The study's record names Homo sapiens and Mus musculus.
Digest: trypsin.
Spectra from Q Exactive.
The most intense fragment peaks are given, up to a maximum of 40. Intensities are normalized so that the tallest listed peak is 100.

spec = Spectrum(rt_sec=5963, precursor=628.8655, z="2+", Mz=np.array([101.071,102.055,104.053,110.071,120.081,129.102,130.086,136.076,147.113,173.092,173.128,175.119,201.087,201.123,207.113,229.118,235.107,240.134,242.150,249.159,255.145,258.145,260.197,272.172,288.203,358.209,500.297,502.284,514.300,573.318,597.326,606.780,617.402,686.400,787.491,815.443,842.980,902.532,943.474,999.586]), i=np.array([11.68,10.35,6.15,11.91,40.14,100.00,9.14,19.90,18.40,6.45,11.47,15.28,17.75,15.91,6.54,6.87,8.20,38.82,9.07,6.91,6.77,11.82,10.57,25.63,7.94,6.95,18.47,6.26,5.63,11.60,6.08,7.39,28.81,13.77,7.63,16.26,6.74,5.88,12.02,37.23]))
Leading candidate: KEPDGIPFILK
Posterior probability: 99%
Mods: none
Monoisotopic mass: 1255.7176 Da
Matched intensity: 53%
Cleavages seen: 5 of 10
Organism: Homo sapiens
Precursor neutral mass: 1255.716 Da
Ion assignments:
102.06  Imm-E
120.08  Imm-F
129.10  y1-18
130.09  y1-17
147.11  y1
240.13  b2-18
258.15  b2
260.20  y2
500.30  y9^2+
617.40  y5
902.53  y8
999.59  y9
Probable co-eluting peptide: AEIQELAMVPR, 2+, precursor 628.84. Ions: y1 175.12, b2 201.09, y2 272.17, y4 502.28, y5 573.32, y6 686.40, y7 815.44